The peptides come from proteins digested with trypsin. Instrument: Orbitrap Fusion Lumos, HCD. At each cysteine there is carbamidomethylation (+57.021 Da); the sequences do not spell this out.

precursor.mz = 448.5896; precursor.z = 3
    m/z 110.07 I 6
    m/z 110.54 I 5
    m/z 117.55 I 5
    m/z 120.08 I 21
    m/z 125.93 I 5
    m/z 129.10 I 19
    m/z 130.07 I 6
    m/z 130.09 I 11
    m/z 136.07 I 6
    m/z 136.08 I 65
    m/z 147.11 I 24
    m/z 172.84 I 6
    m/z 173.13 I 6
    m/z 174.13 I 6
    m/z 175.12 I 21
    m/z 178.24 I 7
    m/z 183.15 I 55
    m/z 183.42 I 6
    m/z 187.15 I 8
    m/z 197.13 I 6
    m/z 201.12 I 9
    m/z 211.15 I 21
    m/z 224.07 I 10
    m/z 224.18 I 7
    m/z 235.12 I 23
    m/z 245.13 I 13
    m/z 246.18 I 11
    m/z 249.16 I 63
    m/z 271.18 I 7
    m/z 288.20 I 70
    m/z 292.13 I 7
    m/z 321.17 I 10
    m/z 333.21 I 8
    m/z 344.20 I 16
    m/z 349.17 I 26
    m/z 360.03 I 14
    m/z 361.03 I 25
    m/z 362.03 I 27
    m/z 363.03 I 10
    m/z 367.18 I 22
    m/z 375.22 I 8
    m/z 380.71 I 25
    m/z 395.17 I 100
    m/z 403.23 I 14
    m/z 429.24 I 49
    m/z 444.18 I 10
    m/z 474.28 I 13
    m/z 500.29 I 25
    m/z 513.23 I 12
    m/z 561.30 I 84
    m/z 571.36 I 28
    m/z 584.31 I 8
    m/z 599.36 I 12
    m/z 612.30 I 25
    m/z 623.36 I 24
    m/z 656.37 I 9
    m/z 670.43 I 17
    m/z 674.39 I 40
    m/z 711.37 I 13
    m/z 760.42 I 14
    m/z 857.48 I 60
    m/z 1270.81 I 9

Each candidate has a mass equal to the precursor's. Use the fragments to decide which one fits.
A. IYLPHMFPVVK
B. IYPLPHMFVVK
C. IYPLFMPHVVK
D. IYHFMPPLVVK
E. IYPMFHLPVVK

Choice B (IYPLPHMFVVK). Matched b and y fragment ions: 5 for A, 8 for B, 5 for C, 3 for D and 3 for E.

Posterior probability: 0.98
Peak identities: 136.08 (imm(Y)) | 249.16 (a2) | 857.48 (y7) | 429.24 (y7^2) | 380.71 (y6^2) | 612.30 (internal PHMFV) | 147.11 (y1) | 623.36 (y5) | 120.08 (imm(F)) | 129.10 (y1-H2O) | 760.42 (y6) | 711.37 (internal PHMFVV) | 513.23 (internal PHMF) | 130.09 (y1-NH3) | 246.18 (y2) | 173.13 (y3^2) | 110.07 (imm(H))
Likely co-fragmented peptide: VKVPFVLSADLR (3+), giving 175.12 (y1) | 288.20 (y2) | 403.23 (y3) | 561.30 (y5) | 571.36 (b5) | 670.43 (b6) | 674.39 (y6)